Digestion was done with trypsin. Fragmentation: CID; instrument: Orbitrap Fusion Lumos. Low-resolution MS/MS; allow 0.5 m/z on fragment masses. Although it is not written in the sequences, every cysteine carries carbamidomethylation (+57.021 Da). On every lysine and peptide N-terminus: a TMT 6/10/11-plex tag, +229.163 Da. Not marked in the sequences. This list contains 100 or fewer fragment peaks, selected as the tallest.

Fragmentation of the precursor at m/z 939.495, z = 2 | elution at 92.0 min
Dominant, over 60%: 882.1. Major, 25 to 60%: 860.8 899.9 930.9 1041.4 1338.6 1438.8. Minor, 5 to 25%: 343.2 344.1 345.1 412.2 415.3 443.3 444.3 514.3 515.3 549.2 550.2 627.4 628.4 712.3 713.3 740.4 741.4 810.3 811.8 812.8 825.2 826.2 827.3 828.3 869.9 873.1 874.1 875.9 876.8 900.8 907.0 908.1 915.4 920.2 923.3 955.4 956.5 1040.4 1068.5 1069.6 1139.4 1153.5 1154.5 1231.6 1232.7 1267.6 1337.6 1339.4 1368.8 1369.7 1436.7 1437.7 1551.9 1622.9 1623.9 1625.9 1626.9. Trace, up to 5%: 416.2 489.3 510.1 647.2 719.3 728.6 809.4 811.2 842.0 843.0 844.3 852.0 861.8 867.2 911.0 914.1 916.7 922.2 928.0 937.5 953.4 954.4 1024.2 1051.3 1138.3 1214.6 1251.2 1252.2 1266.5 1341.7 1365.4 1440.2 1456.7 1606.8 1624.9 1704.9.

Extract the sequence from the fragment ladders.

Precursor m/z 939.495 at 2+ works out to 1876.975 Da neutral mass.

Stepping through the y ions from the C-terminus, beginning from water plus a proton (19.018):
y ion 343.2: +324.2 = a gap, left open
y ion 510.1: +166.9 = a gap, left open
y ion 647.2: +137.1 = H
y ion 810.3: +163.1 = Y
y ion 923.3: +113.0 = L/I
y ion 1051.3: +128.0 = Q
Last y ion to whole peptide (MH+): 826.7 = a gap, left open

b-ion ladder, read starting at the N-terminus, from a single proton (1.007):
b1 344.1: +343.1 = N with the terminal +229.16
b2 443.3: +99.2 = V
b3 514.3: +71.0 = A
b4 627.4: +113.1 = L/I
b5 740.4: +113.0 = L/I
b7 955.4: +215.0 = a gap that may be N + T, or Q + S (this step gives no order)
b8 1068.5: +113.1 = L/I
b9 1231.6: +163.1 = Y
b10 1368.8: +137.2 = H

Between the cleavages of b 740.4 and y 1051.3, by the precursor mass: 87.3 = S

These singly charged ions give only part of the sequence: NVALLSQLYH{166.9}{324.2}. Each L may be isoleucine.

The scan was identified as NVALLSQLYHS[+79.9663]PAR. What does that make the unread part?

166.9 = S[+79.9663] (calculated 166.998)
324.2 = PAR (calculated 324.191)
The peptide's calculated mass is 1876.976 Da.

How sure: 0.99
Ions assigned: b4 627.4, b5 740.4, b3 514.3, b2 443.3, b1 344.1, y9-98 1040.4, b11-98 1437.7, y5-98 549.2, b8 1068.5, b5 isotope 741.4, y3 343.2, a2 415.3, b7 955.4, y6-98 712.3, y10-98 1153.5, y13-98 1436.7, b9 1231.6, y12-98 1337.6, y4-98 412.2, b7 isotope 956.5, y6 810.3, b2 isotope 444.3, y5-98 isotope 550.2, y7 923.3, b10 1368.8, b7-18 937.5, y8-98 953.4, b6-18 809.4, y11-98 1266.5, y5 647.2, y8 1051.3, b9-17 1214.6, y4 510.1, y6 isotope 811.2